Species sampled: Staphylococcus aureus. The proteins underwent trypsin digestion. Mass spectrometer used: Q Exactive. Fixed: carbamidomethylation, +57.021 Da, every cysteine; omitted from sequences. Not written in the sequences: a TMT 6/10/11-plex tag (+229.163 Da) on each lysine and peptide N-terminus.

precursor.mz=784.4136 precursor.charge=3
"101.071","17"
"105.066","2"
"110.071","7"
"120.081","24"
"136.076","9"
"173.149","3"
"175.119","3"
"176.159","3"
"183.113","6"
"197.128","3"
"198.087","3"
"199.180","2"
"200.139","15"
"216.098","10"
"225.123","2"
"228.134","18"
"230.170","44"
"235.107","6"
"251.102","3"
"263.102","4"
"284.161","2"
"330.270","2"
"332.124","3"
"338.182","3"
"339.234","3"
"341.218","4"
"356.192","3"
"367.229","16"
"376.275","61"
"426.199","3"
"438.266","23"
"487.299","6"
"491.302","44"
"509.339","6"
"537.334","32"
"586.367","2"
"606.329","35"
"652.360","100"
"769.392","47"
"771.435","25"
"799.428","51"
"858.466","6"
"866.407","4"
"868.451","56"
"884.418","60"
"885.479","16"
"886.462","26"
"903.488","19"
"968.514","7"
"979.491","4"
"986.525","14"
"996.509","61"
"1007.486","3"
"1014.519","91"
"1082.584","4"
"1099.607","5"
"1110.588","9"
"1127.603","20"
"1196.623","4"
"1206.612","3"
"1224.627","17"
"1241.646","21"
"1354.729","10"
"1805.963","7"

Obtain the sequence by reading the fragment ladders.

The precursor at m/z 784.4136 with charge 3+ has a neutral mass of 2350.219 Da.

y ladder (C-terminus first), start = water + proton (19.018):
y1 376.275: +357.257 = K(+229.16)
y2 491.302: +115.027 = D
y3 606.329: +115.027 = D
y4 769.392: +163.063 = Y
y5 884.418: +115.026 = D
y7 1110.588: +226.170 = a gap consistent with L/I + L/I
y8 1224.627: +114.039 = N
Going from the last y ion to the whole peptide (MH+): 1126.60 = residues left unassigned

We read the b series from the N-terminus, starting from a proton (1.007):
b1 367.229: +366.222 = H with the terminal +229.16
b2 438.266: +71.037 = A
b3 537.334: +99.068 = V
b4 652.360: +115.026 = D
b5 799.428: +147.068 = F
b6 886.462: +87.034 = S
b7 1014.519: +128.057 = Q
b8 1127.603: +113.084 = L/I
b9 1241.646: +114.043 = N
b10 1354.729: +113.083 = L/I

Joining the ladders at b 1354.729 and y 884.418: 113.09 = L/I

Matched to HAVDFSQINILDYDDK, 2350.221 Da calc. Note that the steps do not separate L from I.

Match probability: 0.99
Interpreted peaks: [(101.071, "immonium Q"), (110.071, "immonium H"), (120.081, "immonium F"), (136.076, "immonium Y"), (198.087, "int SQ-18"), (200.139, "int IN-28"), (216.098, "int SQ"), (228.134, "int IN"), (230.170, "whole tag"), (235.107, "int FS"), (263.102, "int DF"), (339.234, "a1"), (341.218, "int INI"), (356.192, "int QIN"), (367.229, "b1"), (376.275, "y1"), (438.266, "b2"), (491.302, "y2"), (509.339, "a3"), (537.334, "b3"), (606.329, "y3"), (652.360, "b4"), (769.392, "y4"), (771.435, "a5"), (799.428, "b5"), (858.466, "a6"), (866.407, "y5-18"), (868.451, "b6-18"), (884.418, "y5"), (886.462, "b6"), (979.491, "y6-18"), (986.525, "a7"), (996.509, "b7-18"), (1014.519, "b7"), (1099.607, "a8"), (1110.588, "y7"), (1127.603, "b8"), (1206.612, "y8-18"), (1224.627, "y8"), (1241.646, "b9"), (1354.729, "b10")]